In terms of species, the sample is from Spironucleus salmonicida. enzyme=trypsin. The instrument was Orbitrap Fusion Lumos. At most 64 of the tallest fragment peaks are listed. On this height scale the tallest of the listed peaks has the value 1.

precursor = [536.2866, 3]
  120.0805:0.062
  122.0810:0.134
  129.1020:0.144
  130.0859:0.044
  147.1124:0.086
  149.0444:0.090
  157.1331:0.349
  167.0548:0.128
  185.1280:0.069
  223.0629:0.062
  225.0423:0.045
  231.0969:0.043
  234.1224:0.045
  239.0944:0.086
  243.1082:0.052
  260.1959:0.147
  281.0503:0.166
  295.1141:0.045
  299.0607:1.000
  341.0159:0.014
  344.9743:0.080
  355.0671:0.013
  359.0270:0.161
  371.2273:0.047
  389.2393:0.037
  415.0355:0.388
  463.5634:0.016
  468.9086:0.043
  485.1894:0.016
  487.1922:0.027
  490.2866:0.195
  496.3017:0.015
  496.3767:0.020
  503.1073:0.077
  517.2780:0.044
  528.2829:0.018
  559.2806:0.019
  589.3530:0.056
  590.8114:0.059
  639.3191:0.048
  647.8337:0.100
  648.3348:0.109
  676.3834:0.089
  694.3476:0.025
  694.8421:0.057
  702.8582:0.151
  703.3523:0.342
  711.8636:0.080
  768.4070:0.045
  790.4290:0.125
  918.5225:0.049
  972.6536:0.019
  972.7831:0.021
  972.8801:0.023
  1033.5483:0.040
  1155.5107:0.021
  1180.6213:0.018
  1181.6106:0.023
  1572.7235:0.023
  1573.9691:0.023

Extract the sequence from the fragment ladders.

The precursor at m/z 536.2866, charge 3+, has a neutral mass of 1605.838 Da.

y ladder, read from the C-terminal end, beginning with water plus a proton (19.018):
y1 147.1124: +128.0946 = K
y2 260.1959: +113.0835 = L/I
y3 389.2393: +129.0434 = E
y4 490.2866: +101.0473 = T
y5 589.3530: +99.0664 = V
y6 676.3834: +87.0304 = S
y7 790.4290: +114.0456 = N
y8 918.5225: +128.0935 = K
y9 1033.5483: +115.0258 = D
y10 1180.6213: +147.0730 = F
How far from the last y ion to MH+? 426.22 = a gap (residues unknown)

Putting the steps together: [426.22 Da]FDKNSVTELK. This is not a full sequence. L = Leu or Ile.

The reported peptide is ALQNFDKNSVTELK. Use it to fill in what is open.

The gap of 426.22 is ALQN, calculated 426.223.
The peptide's calculated mass is 1605.836 Da.

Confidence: near certain, 99%
Fragment assignments: 120.08 imm. F | 129.10 y1-H2O | 130.09 y1-NH3 | 147.11 y1 | 157.13 a2 | 185.13 b2 | 231.10 TE internal | 243.11 QN internal | 260.20 y2 | 371.23 y3-H2O | 389.24 y3 | 490.29 y4 | 517.28 y9 2+ | 559.28 b10 2+ | 589.35 y5 | 590.81 y10 2+ | 639.32 y11-NH3 2+ | 647.83 y11 2+ | 648.33 y11 2+ isotope | 676.38 y6 | 702.86 y12-H2O 2+ | 703.35 y12-NH3 2+ | 711.86 y12 2+ | 768.41 y13 2+ | 790.43 y7 | 918.52 y8 | 1033.55 y9 | 1180.62 y10